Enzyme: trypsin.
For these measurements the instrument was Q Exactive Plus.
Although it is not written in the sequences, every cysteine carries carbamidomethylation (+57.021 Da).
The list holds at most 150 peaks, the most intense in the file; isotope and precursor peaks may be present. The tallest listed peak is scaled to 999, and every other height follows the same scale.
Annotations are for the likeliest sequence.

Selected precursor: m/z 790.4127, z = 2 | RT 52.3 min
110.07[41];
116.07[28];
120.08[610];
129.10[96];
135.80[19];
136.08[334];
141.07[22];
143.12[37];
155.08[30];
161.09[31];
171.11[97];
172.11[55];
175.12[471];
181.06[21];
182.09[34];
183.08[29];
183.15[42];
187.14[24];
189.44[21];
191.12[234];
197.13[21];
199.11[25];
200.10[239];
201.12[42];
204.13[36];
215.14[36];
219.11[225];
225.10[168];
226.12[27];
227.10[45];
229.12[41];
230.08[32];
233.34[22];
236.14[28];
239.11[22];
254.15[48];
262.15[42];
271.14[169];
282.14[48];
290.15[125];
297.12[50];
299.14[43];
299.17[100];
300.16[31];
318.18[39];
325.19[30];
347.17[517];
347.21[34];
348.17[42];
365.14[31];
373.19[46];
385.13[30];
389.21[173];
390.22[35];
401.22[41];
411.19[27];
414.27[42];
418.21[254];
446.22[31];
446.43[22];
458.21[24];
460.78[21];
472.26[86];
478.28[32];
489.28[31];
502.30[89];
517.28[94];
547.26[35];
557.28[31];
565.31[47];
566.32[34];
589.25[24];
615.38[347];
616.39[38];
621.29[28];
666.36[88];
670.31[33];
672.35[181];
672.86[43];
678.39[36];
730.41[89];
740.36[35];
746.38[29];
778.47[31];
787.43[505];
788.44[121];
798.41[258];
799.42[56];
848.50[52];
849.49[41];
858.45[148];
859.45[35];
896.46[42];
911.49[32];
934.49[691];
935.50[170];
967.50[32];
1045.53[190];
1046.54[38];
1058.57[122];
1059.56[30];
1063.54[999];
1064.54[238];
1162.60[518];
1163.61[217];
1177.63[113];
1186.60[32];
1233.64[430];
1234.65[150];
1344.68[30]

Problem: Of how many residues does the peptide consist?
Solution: 14 residues.

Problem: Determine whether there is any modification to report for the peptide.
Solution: No reportable modification.

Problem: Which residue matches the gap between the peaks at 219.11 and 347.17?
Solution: Peak-to-peak difference 128.06; matches glutamine (Q), residue mass 128.06.

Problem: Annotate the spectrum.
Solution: {"120.08": "imm. F", "143.12": "internal AV-CO", "171.11": "internal AV", "172.11": "internal AQ-CO", "175.12": "y1", "191.12": "a2", "200.10": "internal AQ", "201.12": "internal VE-CO", "219.11": "b2", "229.12": "internal VE", "271.14": "internal AQA", "282.14": "internal AVE-H2O", "290.15": "y2", "299.17": "internal QAV", "300.16": "internal AVE", "347.17": "b3", "348.17": "b3 isotope", "389.21": "y3", "390.22": "y3 isotope", "418.21": "b4", "489.28": "a5", "502.30": "y4", "517.28": "b5", "615.38": "y5", "616.39": "y5 isotope", "672.35": "y12-H2O++", "672.86": "y12-H2O++ isotope", "730.41": "y6", "787.43": "y7", "788.44": "y7 isotope", "934.49": "y8", "935.50": "y8 isotope", "1045.53": "y9-H2O", "1046.54": "y9-H2O isotope", "1063.54": "y9", "1064.54": "y9 isotope", "1162.60": "y10", "1163.61": "y10 isotope", "1233.64": "y11", "1234.65": "y11 isotope", "1344.68": "y12-NH3"}

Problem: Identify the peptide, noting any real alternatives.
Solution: FAQAVEFGDLLVDR (prob. 99%)

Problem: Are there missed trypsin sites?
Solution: Zero.

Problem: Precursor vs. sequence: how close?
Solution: +4.2 ppm, based on a calculated m/z of 790.4094.

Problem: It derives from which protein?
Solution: PCI domain-containing protein (TGGT1_292220, A0A125YZM3), residues 184 to 197.

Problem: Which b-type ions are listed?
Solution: b2, b3, b4 and b5.